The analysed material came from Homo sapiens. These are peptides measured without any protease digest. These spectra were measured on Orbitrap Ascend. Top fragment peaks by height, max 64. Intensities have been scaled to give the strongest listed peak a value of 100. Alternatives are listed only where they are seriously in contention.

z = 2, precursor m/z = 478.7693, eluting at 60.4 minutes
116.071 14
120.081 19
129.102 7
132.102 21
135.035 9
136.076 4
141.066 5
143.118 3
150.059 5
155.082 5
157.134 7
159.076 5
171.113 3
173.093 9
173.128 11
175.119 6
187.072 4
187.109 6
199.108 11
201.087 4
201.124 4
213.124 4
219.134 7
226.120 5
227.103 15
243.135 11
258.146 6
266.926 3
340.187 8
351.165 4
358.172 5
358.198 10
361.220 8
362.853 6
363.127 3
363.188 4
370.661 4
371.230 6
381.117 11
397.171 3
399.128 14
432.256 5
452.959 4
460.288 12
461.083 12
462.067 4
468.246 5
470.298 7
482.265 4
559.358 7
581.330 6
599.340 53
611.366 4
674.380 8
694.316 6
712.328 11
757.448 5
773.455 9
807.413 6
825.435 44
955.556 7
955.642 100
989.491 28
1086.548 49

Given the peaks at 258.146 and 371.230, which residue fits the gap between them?
The match is leucine or isoleucine (L/I): gap 113.084, residue mass 113.084.

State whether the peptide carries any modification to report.
No.

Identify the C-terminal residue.
L/I, that is, leucine or isoleucine.

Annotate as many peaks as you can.
mz,ion
132.10,y1 +L
358.20,y3 +PE
258.15,b2 +KE
371.23,b3 +I
470.30,b4 +V
599.34,b5 +E
825.44,b7 +PE
243.14,y2-H2O
340.19,y3-H2O
581.33,b5-H2O

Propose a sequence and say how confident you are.
  KEIVEPEL [0.98]